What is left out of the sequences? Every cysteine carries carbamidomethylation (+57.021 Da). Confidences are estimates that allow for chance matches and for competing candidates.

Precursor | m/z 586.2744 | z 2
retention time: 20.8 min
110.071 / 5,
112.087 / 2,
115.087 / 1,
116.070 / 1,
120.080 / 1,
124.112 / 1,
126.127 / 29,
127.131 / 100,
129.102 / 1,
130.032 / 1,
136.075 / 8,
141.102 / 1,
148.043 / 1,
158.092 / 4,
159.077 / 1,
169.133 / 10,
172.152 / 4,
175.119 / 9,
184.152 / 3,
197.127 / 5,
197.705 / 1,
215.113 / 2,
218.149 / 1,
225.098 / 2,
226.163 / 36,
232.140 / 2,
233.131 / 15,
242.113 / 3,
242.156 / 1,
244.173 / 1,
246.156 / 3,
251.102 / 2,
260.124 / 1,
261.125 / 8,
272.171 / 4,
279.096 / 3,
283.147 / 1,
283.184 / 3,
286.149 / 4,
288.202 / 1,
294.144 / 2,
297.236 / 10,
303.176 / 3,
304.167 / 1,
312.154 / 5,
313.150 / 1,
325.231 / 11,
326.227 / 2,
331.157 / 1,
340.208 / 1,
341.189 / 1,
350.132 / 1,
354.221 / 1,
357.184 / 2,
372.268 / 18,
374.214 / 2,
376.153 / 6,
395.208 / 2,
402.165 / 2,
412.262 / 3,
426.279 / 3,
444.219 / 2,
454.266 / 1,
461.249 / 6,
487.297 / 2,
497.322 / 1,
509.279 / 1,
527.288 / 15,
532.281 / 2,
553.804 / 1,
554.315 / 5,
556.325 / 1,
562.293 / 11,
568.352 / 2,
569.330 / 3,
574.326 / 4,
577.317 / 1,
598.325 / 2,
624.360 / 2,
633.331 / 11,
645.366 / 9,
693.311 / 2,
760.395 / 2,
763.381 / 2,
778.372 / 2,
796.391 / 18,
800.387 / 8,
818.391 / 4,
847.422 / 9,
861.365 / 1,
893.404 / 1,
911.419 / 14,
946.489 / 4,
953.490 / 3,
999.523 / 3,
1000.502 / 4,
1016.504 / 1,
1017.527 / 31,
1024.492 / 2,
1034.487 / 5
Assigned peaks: 796.391 [y8], 233.131 [a2], 911.419 [y9], 633.331 [y7], 562.293 [y6], 175.119 [y1], 261.125 [b2], 136.075 [immonium Y], 376.153 [b3], 461.249 [y5], 197.127 [b2-CH4SO], 312.154 [b3-CH4SO], 158.092 [y1-NH3], 286.149 [y3-NH3], 242.113 [internal ATS-H2O], 303.176 [y3], 374.214 [y4], 1024.492 [y10], 215.113 [y2-NH3], 444.219 [y5-NH3], 112.087 [immonium R-NH3], 232.140 [y2], 357.184 [y4-NH3], 260.124 [internal ATS], 893.404 [y9-H2O], 350.132 [internal DYA]
Possible identities:
1. M[+15.9949]LDYATSAAGR (confidence 99%)
PTMs: oxidation on M1 | Share of listed intensity explained: 26% | Bond coverage: 10 of 10 | Source protein: N5-carboxyaminoimidazole ribonucleotide mutase (purE, A0AA45LE61) | Organism: Actinosynnema pretiosum | Observed mass: 1170.534 Da | Residues the ladder does not order: none

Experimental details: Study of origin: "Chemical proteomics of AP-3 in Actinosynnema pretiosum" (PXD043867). Species sampled: Actinosynnema pretiosum. Mycelial lysate incubated with probe, UV 365 nm crosslinking, click to biotin-azide, streptavidin enrichment, on-bead trypsin digestion, TMT 126 (dead-YNE) / 127 (QG-YNE) labelling; nanoLC PepMap C18, Orbitrap Fusion Lumos. Sample details: strain: ATCC 31280; material: mycelium cell lysate; genotype: wild type; extract: photoaffinity probe pull-down, streptavidin enrichment; tmt mix: dead-YNE control probe (126) and QG-YNE AP-3 probe (127). Protein cleavage by trypsin. The instrument in this experiment was Orbitrap Fusion Lumos; ions were fragmented by HCD.